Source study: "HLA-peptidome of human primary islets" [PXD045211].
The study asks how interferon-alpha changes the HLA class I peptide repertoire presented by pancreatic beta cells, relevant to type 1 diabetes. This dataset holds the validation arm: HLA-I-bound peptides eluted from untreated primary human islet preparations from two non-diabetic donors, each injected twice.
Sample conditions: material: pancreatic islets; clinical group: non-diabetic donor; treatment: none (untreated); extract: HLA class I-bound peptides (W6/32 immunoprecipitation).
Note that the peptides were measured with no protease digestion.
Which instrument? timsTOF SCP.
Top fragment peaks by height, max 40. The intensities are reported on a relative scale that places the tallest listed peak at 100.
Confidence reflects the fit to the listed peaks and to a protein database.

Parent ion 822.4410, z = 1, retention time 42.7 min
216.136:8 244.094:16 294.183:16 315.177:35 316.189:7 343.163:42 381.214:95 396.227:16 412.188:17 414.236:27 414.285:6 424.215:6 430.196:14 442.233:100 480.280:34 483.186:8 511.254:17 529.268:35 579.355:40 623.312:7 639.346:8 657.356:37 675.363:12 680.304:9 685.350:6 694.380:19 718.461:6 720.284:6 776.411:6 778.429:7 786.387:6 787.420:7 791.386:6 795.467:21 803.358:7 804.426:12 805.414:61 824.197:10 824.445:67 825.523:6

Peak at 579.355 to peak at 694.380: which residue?
Measured gap 115.025 versus residue mass 115.027: a match to aspartate (D).

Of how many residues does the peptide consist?
The peptide has 8 residues.

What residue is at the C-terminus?
F, phenylalanine.

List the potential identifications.
GADVVSKF
ID confidence: very high, 99%

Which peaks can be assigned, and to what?
294.183: y2
381.214: y3
480.280: y4
579.355: y5
694.380: y6
244.094: b3
343.163: b4
442.233: b5
529.268: b6
657.356: b7
424.215: b5-H2O
511.254: b6-H2O
639.346: b7-H2O
414.236: a5
804.426: precursor-H2O
805.414: precursor-NH3
216.136: int SK

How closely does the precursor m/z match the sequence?
With a calculated m/z of 822.4356, the error comes to +6.6 ppm.

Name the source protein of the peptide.
Serine/threonine-protein phosphatase PP1-beta catalytic subunit (PPP1CB, P62140), residues 227 to 234.

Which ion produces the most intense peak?
m/z 442.233 is b5: the first 5 residues (GADVV), charge 1+.